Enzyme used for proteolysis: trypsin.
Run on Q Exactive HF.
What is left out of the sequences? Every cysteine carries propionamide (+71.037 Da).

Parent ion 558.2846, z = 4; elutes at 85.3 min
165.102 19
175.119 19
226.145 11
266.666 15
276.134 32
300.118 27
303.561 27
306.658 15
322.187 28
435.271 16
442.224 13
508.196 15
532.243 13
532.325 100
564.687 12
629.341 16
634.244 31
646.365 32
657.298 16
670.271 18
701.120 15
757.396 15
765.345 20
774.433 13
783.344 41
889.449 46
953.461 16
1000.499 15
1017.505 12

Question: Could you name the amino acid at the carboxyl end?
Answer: The residue is arginine (R).

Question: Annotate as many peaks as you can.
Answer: y1 (175.119), y4²⁺ (266.666), internal FQ (276.134), internal SPD (300.118), y2 (322.187), y3 (435.271), b5-H2O (508.196), y4 (532.325), y5-NH3 (629.341), y5 (646.365), b7 (670.271), y6-NH3 (757.396), b8-H2O (765.345), y6 (774.433), b8 (783.344), y7 (889.449), b10 (953.461), y8-NH3 (1000.499), y8 (1017.505)

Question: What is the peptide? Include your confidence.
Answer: EPSPDSGLLGLFQDQNPLFR - 0.99

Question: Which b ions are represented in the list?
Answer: b7, b8 and b10.